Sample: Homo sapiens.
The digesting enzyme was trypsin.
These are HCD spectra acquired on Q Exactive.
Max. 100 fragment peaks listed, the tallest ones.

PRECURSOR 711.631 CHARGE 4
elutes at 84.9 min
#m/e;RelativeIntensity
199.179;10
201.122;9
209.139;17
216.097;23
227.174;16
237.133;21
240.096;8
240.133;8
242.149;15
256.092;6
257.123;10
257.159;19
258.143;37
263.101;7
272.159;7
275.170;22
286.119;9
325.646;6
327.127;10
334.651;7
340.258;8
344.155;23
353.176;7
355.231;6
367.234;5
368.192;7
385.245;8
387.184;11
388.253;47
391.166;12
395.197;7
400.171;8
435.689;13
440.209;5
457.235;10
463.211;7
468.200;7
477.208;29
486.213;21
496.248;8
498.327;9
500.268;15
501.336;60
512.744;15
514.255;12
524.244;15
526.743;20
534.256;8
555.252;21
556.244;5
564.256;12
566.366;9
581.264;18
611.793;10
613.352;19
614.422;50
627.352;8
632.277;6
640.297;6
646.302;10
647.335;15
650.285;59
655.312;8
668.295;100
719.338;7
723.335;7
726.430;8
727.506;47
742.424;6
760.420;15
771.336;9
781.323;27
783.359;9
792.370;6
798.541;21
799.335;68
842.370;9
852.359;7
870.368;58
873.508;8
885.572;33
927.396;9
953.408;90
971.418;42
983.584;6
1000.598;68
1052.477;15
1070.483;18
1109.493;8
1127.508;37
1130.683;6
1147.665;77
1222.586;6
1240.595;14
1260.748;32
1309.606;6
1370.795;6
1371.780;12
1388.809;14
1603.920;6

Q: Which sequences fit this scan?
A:
#1 HVGTEGSMATVGLSQQLFDSALLLLQK [confident, 99%]

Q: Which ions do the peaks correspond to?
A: LL-CO internal at 199.179; TV internal at 201.122; a2 at 209.139; SQ internal at 216.097; LL internal at 227.174; b2 at 237.133; QL internal at 242.149; QQ internal at 257.123; y2-H2O at 257.159; y2-NH3 at 258.143; FD internal at 263.101; ATV internal at 272.159; y2 at 275.170; b7-H2O²⁺ at 325.646; b7²⁺ at 334.651; LLL internal at 340.258; SQQ internal at 344.155; LLQ internal at 355.231; SALL internal at 385.245; VGTE internal at 387.184; y3 at 388.253; b8-H2O²⁺ at 391.166; b4 at 395.197; b8²⁺ at 400.171; b9²⁺ at 435.689; LSQQ internal at 457.235; b10-H2O²⁺ at 477.208; b10²⁺ at 486.213; a5 at 496.248; y4 at 501.336; b5 at 524.244; b11-H2O²⁺ at 526.743; b12-H2O²⁺ at 555.252; b12²⁺ at 564.256; b6 at 581.264; b13-H2O²⁺ at 611.793; y5 at 614.422; a7 at 640.297; b7-H2O at 650.285; b14-H2O²⁺ at 655.312; b7 at 668.295; b15-H2O²⁺ at 719.338; y6 at 727.506; a8 at 771.336; b8-H2O at 781.323; b16-H2O²⁺ at 783.359; b16²⁺ at 792.370; y7 at 798.541; b8 at 799.335; b9-H2O at 852.359; b9 at 870.368; y8 at 885.572; b10-H2O at 953.408; b10 at 971.418; y9 at 1000.598; b11-H2O at 1052.477; b11 at 1070.483; b12-H2O at 1109.493; b12 at 1127.508; y10 at 1147.665; b13-H2O at 1222.586; b13 at 1240.595; y11 at 1260.748; b14-H2O at 1309.606; y12-H2O at 1370.795; y12-NH3 at 1371.780; y12 at 1388.809

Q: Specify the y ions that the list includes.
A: y2, y3, y4, y5, y6, y7, y8, y9, y10, y11 and y12.

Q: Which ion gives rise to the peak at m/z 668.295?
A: The peak at m/z 668.295 is b7: the first 7 residues (HVGTEGS), charge 1+.

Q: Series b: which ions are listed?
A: b2, b4, b5, b6, b7, b8, b9, b10, b11, b12, b13 and b16.